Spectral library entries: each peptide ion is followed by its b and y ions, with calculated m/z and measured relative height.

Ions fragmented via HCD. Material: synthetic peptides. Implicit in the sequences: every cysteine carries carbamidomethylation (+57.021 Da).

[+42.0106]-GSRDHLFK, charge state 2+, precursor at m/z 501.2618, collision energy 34
147.113:51 <y1>|187.071:2 <b2>|294.181:50 <y2>|298.133:38 <b5²⁺>
343.172:6 <b3>|354.675:26 <b6²⁺>|407.265:5 <y3>|428.209:4 <b7²⁺>
458.199:35 <b4>|544.324:4 <y4>|595.258:100 <b5>|659.351:1 <y5>
708.342:37 <b6>|855.411:16 <b7>

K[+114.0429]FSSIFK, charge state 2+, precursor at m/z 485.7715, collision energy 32
147.113:49 <y1>|294.181:59 <y2>|390.214:9 <b2>|407.265:5 <y3>
477.246:8 <b3>|494.297:15 <y4>|564.278:6 <b4>|581.329:100 <y5>
677.362:16 <b5>|728.398:71 <y6>|824.430:5 <b6>

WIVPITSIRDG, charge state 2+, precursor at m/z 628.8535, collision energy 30
300.171:68 <b2>|399.239:9 <b3>|429.738:21 <y8²⁺>|460.251:1 <y4>
479.272:8 <y9²⁺>|547.283:3 <y5>|648.331:12 <y6>|761.415:5 <y7>
858.468:100 <y8>|957.536:27 <y9>|1070.620:3 <y10>

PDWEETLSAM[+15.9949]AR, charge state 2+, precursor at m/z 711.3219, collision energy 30
175.119:10 <y1>|213.087:86 <b2>|246.156:6 <y2>|393.191:7 <y3>
399.166:50 <b3>|464.229:18 <y4>|528.209:51 <b4>|551.261:74 <y5>
605.282:2 <y10²⁺>|657.251:27 <b5>|664.345:46 <y6>|758.299:14 <b6>
765.392:83 <y7>|871.383:2 <b7>|894.435:100 <y8>|1023.478:62 <y9>
1209.557:46 <y10>|1324.584:30 <y11>